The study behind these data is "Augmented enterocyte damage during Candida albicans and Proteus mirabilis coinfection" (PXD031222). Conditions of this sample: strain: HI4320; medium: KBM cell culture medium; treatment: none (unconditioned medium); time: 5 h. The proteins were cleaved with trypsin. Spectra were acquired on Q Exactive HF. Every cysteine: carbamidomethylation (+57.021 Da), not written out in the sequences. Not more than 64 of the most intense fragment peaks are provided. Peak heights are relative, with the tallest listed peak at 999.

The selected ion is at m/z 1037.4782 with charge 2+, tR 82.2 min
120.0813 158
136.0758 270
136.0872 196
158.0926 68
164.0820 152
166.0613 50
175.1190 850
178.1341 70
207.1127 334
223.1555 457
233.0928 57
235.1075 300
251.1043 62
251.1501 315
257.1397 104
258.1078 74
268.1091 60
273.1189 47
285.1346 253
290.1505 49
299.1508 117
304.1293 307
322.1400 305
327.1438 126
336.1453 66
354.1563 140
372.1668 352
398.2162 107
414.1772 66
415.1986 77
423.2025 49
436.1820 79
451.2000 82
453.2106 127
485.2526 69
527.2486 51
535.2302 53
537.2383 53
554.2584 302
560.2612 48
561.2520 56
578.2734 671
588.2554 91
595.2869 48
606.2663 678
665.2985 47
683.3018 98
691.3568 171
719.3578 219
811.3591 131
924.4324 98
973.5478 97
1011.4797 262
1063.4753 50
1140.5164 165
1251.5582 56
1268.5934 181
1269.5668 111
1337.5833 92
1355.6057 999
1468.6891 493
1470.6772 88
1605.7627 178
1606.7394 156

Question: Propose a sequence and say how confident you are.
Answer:
#1 AYSFHISQESLQETYDR (0.99)

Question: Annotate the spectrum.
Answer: {"175.1190": "y1", "290.1505": "y2", "453.2106": "y3", "554.2584": "y4", "683.3018": "y5", "811.3591": "y6", "924.4324": "y7", "1011.4797": "y8", "1140.5164": "y9", "1268.5934": "y10", "1355.6057": "y11", "1468.6891": "y12", "1605.7627": "y13", "235.1075": "b2", "322.1400": "b3", "606.2663": "b5", "719.3578": "b6", "1063.4753": "b9", "158.0926": "y1-NH3", "273.1189": "y2-NH3", "436.1820": "y3-NH3", "537.2383": "y4-NH3", "665.2985": "y5-H2O", "1251.5582": "y10-NH3", "1337.5833": "y11-H2O", "304.1293": "b3-H2O", "451.2000": "b4-H2O", "588.2554": "b5-H2O", "207.1127": "a2", "578.2734": "a5", "691.3568": "a6", "223.1555": "int. HI-CO", "233.0928": "int. YS-H2O", "251.1043": "int. YS", "251.1501": "int. HI", "257.1397": "int. FH-CO", "258.1078": "int. QE", "285.1346": "int. FH", "354.1563": "int. SFH-H2O", "372.1668": "int. SFH", "398.2162": "int. FHI", "485.2526": "int. SFHI", "535.2302": "int. YSFH", "120.0813": "immonium F", "136.0758": "immonium Y"}

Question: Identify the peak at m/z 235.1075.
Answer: Assignment for m/z 235.1075: b2, i.e. the first 2 residues (AY), charge 1+.

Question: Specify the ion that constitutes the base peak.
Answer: The peak at m/z 1355.6057 is assigned to y11, which represents the last 11 residues (SQESLQETYDR), charge 1+.

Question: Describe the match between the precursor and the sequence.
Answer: Theory gives m/z 1037.4793; the error is then -1.0 ppm.